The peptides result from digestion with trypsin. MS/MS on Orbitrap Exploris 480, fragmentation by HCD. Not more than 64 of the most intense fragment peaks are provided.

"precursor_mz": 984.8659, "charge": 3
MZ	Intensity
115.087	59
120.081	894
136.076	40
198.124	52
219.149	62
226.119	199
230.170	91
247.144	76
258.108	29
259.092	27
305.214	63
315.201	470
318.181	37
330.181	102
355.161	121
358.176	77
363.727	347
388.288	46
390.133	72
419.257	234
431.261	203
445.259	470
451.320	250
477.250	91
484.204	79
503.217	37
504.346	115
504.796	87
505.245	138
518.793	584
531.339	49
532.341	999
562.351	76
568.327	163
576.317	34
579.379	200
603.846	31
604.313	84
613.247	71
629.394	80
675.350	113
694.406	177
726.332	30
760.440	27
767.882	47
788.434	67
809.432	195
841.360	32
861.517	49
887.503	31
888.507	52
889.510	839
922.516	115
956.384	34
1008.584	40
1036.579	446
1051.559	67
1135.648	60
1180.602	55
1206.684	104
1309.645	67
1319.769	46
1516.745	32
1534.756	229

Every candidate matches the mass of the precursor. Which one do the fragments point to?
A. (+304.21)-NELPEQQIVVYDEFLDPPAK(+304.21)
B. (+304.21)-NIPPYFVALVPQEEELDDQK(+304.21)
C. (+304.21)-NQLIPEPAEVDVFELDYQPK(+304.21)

The answer is B, (+304.21)-NIPPYFVALVPQEEELDDQK(+304.21). A count of matched b and y ions gives 2 for A, 18 for B and 2 for C.

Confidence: almost certain, 99%
Fragment ions:
532.341  b2
120.081  imm F
889.510  b5
1036.579  b6
451.320  y1
419.257  b1
1534.756  y10
579.379  y2
226.119  internal-PQ
809.432  y4
694.406  y3
505.245  internal-PPYF
355.161  internal-PQE
922.516  y5
504.346  a2
675.350  internal-PPYFVA
1206.684  b8
604.313  internal-PPYFV
629.394  b3
484.204  internal-PQEE
358.176  internal-PPY
247.144  internal-FV
562.351  y2-NH3
613.247  internal-PQEEE
1309.645  y8
1051.559  y6
305.214  whole tag
219.149  internal-FV-CO
1135.648  b7
1180.602  y7
198.124  internal-PQ-CO
861.517  a5
767.882  y10^2
1319.769  b9
1008.584  a6
136.076  imm Y
318.181  internal-FVA
1516.745  y10-H2O
726.332  internal-PQEEEL
258.108  internal-QE
259.092  internal-EE